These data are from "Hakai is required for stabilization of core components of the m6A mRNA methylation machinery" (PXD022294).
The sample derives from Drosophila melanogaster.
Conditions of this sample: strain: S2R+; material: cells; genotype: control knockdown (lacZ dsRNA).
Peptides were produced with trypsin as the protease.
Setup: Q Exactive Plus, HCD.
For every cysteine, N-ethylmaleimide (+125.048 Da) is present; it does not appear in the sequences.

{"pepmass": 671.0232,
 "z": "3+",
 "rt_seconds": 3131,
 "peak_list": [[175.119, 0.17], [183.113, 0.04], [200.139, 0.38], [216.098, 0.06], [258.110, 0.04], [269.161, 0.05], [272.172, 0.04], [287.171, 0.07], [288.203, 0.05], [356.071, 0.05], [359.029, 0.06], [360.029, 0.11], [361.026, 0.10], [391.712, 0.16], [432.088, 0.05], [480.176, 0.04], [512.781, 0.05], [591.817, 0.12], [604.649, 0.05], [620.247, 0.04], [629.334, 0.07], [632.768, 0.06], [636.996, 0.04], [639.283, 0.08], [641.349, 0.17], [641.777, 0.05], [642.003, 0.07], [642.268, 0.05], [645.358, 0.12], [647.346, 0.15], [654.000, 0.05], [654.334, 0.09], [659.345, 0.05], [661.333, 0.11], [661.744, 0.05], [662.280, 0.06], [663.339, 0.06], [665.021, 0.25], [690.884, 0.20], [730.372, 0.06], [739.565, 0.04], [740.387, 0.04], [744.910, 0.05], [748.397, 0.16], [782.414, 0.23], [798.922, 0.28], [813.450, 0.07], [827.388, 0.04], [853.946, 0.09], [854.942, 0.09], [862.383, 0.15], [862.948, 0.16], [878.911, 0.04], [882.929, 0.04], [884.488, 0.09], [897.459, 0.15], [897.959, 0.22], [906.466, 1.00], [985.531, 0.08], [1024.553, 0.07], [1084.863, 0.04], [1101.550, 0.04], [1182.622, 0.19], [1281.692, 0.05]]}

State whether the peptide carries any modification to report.
No modification to report.

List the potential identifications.
AKSQTDVVSANKHEEVLR, 99%

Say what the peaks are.
175.119 [y1 +R] | 288.203 [y2 +L] | 645.358 [y5 +EEV] | 782.414 [y6 +H] | 391.712 [y6^2+] | 1024.553 [y8 +NK] | 512.781 [y8^2+] | 1182.622 [y10 +SA] | 591.817 [y10^2+] | 1281.692 [y11 +V] | 641.349 [y11^2+] | 690.884 [y12^2+ +V] | 748.397 [y13^2+ +D] | 798.922 [y14^2+ +T] | 862.948 [y15^2+ +Q] | 906.466 [y16^2+ +S] | 604.649 [y16^3+] | 647.346 [y17^3+ +K] | 200.139 [b2 +AK] | 287.171 [b3 +S] | 730.372 [b7] | 1101.550 [b11] | 853.946 [y15-H2O^2+] | 897.459 [y16-H2O^2+] | 897.959 [y16-NH3^2+] | 183.113 [b2-NH3] | 269.161 [b3-H2O] | 665.021 [precursor-H2O^3+] | 216.098 [int(SQ)]